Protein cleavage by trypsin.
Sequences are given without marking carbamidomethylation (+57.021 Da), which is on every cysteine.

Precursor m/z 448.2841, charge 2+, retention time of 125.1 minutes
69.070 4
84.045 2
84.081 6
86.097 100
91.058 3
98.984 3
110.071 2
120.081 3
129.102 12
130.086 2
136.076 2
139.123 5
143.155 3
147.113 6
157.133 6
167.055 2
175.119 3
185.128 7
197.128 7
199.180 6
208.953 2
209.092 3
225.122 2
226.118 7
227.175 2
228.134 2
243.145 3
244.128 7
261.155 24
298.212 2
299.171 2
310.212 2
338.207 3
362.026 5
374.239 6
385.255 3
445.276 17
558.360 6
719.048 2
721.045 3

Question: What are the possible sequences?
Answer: (-17.03)-QLIIAINK
How sure: 0.99

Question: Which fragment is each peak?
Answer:
84.045	a1
84.081	imm(K-17)
86.097	imm(L/I)
129.102	y1-18
130.086	y1-17
147.113	y1
157.133	internal-IA-28
185.128	internal-IA
197.128	a2
199.180	internal-LI-28
225.122	b2
227.175	internal-LI
228.134	internal-IN
243.145	y2-18
244.128	y2-17
261.155	y2
298.212	internal-IIA
299.171	internal-AIN
310.212	a3
338.207	b3
374.239	y3
445.276	y4
558.360	y5

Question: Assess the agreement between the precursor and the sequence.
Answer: With a calculated m/z of 448.2842, the error comes to -0.2 ppm.

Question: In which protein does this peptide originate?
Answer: Elongation factor 1-alpha (G4VAD2), residues 147 to 154 (other genes whose proteins hold it: 1).